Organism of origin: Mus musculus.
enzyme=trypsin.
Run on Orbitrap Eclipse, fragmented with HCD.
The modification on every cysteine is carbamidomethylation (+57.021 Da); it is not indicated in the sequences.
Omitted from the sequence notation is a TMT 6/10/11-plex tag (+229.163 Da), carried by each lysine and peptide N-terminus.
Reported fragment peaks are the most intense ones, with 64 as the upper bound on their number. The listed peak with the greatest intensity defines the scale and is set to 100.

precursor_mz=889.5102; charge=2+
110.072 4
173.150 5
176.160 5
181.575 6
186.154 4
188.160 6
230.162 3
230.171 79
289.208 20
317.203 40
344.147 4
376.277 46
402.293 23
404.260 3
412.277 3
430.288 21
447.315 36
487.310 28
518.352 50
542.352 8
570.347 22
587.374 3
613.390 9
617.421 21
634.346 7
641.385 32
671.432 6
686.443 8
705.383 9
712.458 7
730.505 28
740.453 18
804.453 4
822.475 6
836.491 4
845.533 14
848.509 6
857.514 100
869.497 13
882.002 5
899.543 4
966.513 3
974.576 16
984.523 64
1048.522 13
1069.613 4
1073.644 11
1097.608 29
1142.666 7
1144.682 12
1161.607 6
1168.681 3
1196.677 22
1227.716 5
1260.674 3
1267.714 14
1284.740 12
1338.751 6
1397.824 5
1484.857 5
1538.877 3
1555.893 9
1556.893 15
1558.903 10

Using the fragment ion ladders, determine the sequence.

The neutral mass calculated from the precursor m/z 889.5102 and charge 2+ is 1777.006 Da.

Beginning at water plus a proton (19.018), read the y ions from the C-terminus:
y1 376.277: +357.259 = K(+229.16)
y2 447.315: +71.038 = A
y3 518.352: +71.037 = A
y4 617.421: +99.069 = V
y5 730.505: +113.084 = L/I
y6 845.533: +115.028 = D
y7 974.576: +129.043 = E
y8 1073.644: +99.068 = V
y9 1144.682: +71.038 = A
From the end of the y ladder to the whole peptide (MH+): 633.33 = an unassigned stretch

Reading the b ions from the N-terminus, with a proton (1.007) as the start:
b1 317.203: +316.196 = S with the terminal +229.16
b2 430.288: +113.085 = L/I
b3 487.310: +57.022 = G
b4 634.346: +147.036 = M(+15.99)
b5 705.383: +71.037 = A
b6 804.453: +99.070 = V
b8 1048.522: +244.069 = possibly D + E, or M(+15.99) + P (order not shown)
b9 1161.607: +113.085 = L/I
b10 1260.674: +99.067 = V
(MH+ - H2O) less the final b ion: 499.33 = an unassigned stretch

SLGM(ox)AVEDLVAAK is the matched peptide, and its calculated mass is 1777.006 Da. The steps do not tell L from I, so the letters chosen there are not shown by the ladders.

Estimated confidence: 0.99
Fragment ions: cleaved tag = 230.17 | a1 = 289.21 | b1 = 317.20 | internal VED = 344.15 | y1 = 376.28 | a2 = 402.29 | b2-H2O = 412.28 | b2 = 430.29 | y2 = 447.32 | b3 = 487.31 | y3 = 518.35 | b4-CH4SO = 570.35 | y4 = 617.42 | b4 = 634.35 | b5-CH4SO = 641.39 | b5 = 705.38 | y5 = 730.51 | b6-CH4SO = 740.45 | b6 = 804.45 | y6 = 845.53 | parent-CH4SO^2 = 857.51 | b7-CH4SO = 869.50 | y7 = 974.58 | b8-CH4SO = 984.52 | b8 = 1048.52 | y8 = 1073.64 | b9-CH4SO = 1097.61 | y9 = 1144.68 | b9 = 1161.61 | b10-CH4SO = 1196.68 | y10-CH4SO = 1227.72 | b10 = 1260.67 | b11-CH4SO = 1267.71 | y11-CH4SO = 1284.74 | b12-CH4SO = 1338.75 | y12-CH4SO = 1397.82